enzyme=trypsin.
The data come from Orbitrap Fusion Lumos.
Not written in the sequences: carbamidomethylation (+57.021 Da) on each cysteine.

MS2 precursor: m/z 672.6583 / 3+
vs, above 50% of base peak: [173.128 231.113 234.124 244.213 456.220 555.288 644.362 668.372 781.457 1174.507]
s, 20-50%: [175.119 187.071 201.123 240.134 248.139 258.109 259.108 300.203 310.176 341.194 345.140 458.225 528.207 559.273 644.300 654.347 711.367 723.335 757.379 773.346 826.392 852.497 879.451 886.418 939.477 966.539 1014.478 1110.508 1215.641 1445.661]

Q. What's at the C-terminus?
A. That is arginine (R).

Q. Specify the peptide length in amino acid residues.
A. 19 amino acid residues.

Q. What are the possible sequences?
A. ISGAEIASICQEAGM(+15.99)HAVR [0.99]

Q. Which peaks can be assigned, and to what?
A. {"a_2": 173.128, "y_10": 1174.507, "b_2": 201.123, "b_3-H2O": 240.134, "internal SGAE": 345.140, "b_8-H2O": 711.367, "y_10-CH4SO": 1110.508, "y_13(2+)": 723.335, "internal GAE": 258.109, "y_7": 757.379, "y_8": 886.418, "y_1": 175.119, "y_9": 1014.478, "b_5": 458.225, "y_11(2+)": 644.300, "y_13": 1445.661}

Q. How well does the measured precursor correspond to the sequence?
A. The calculated m/z comes out at 672.6594, for an error of -1.7 ppm.

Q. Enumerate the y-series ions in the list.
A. y1, y7, y8, y9, y10, y11 and y13.